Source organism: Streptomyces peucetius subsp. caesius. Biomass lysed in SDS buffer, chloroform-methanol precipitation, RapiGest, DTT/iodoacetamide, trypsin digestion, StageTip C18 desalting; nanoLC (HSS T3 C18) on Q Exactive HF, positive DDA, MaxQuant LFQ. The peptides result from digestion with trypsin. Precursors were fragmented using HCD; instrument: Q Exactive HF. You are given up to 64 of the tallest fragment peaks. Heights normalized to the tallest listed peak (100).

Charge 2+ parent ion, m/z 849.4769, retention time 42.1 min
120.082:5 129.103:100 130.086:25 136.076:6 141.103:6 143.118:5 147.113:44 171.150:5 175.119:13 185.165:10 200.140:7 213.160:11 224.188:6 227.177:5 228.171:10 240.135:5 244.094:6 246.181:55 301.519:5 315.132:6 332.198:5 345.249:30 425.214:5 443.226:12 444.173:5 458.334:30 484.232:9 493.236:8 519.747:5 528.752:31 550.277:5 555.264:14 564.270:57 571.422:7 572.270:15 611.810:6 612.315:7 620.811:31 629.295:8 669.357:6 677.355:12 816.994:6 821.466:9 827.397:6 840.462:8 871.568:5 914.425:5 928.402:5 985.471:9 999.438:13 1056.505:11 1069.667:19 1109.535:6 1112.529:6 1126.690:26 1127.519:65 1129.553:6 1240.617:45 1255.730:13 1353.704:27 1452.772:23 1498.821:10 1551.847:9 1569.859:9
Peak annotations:
m/z 129.10: y1-H2O
m/z 1127.52: b13
m/z 564.27: b13++
m/z 246.18: y2
m/z 1240.62: b14
m/z 147.11: y1
m/z 620.81: b14++
m/z 528.75: b12++
m/z 458.33: y4
m/z 345.25: y3
m/z 1353.70: b15
m/z 1126.69: y12
m/z 130.09: y1-NH3
m/z 1452.77: b16
m/z 1069.67: y11
m/z 572.27: b6
m/z 555.26: b13-H2O++
m/z 1255.73: y13
m/z 677.36: b15++
m/z 443.23: b5
m/z 213.16: internal LV
m/z 1056.51: b12
m/z 228.17: y2-H2O
m/z 1498.82: y16
m/z 185.17: internal LV-CO
m/z 1569.86: y17
m/z 1551.85: b17
m/z 484.23: b11-H2O++
m/z 985.47: b11
m/z 629.30: b7
m/z 840.46: precursor-H2O++
m/z 493.24: b11++
m/z 200.14: b2
m/z 612.32: b14-H2O++ M+1
m/z 571.42: y5
m/z 244.09: internal GGE
m/z 827.40: b9
m/z 1109.54: b13-H2O
m/z 315.13: internal AGGE
m/z 611.81: b14-H2O++
m/z 519.75: b12-H2O++
m/z 871.57: y9
m/z 227.18: internal IL
m/z 425.21: b5-H2O
m/z 240.14: b3-NH3
m/z 914.43: b10
Rank 1: KAGGEEGPTSAAAILVVK 0.99
PTMs: none; Elemental formula: C74H128N20O25; Calculated mass: 1696.9359 Da; Error: +1.9 ppm; Intensity explained: 88%; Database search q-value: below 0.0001; Observed mass: 1696.939 Da; Order not shown by the fragments: G3-E5, P8-T9